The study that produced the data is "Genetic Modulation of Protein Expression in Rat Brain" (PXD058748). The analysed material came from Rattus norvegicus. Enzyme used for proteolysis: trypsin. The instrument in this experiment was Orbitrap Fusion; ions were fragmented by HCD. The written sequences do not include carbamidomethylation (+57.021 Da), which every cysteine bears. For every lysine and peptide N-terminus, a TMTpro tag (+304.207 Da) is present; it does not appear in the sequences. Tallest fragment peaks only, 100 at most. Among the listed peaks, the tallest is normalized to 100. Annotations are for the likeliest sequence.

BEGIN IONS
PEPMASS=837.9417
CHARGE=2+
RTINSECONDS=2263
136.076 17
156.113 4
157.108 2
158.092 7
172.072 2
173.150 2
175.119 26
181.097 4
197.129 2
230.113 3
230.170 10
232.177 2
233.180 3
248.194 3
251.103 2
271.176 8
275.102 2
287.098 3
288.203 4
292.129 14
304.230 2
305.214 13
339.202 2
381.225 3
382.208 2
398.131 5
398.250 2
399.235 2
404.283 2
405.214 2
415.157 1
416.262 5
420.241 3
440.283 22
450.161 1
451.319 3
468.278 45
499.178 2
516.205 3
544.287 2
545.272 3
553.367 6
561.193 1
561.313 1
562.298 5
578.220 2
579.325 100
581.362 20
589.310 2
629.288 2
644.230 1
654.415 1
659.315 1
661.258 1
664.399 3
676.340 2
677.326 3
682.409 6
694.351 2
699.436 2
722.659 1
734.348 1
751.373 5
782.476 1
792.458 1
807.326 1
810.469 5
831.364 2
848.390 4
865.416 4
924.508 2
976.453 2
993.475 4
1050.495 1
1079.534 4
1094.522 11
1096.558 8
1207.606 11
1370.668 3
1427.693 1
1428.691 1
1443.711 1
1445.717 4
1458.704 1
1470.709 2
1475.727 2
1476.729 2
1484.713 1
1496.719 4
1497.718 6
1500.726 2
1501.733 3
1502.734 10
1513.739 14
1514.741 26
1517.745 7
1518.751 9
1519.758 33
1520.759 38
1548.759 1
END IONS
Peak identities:
175.119  y1
288.203  y2
416.262  y3
579.325  y4
694.351  y5
751.373  y6
865.416  y7
993.475  y8
1094.522  y9
1207.606  y10
468.278  b1
581.362  b2
682.409  b3
810.469  b4
924.508  b5
1096.558  b7
157.108  y1-H2O
158.092  y1-NH3
271.176  y2-NH3
398.250  y3-H2O
399.235  y3-NH3
561.313  y4-H2O
562.298  y4-NH3
676.340  y5-H2O
677.326  y5-NH3
734.348  y6-NH3
848.390  y7-NH3
976.453  y8-NH3
664.399  b3-H2O
792.458  b4-H2O
1079.534  b7-NH3
440.283  a1
553.367  a2
654.415  a3
782.476  a4
172.072  int. NG
230.113  int. TQ
287.098  int. NGD
292.129  int. YQ
405.214  int. YQL
415.157  int. QNGD
450.161  int. NGDY
136.076  Imm-Y
305.214  tag ion
Top candidate: YITQNGDYQLR (0.99)
Mass error: -0.6 ppm; Backbone bonds with an ion: 10 of 10; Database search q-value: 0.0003; Source protein: AP-1 complex subunit mu-1 (Ap1m1, Q32Q06); Protein's organism: Rattus norvegicus; Measured neutral mass: 1673.869 Da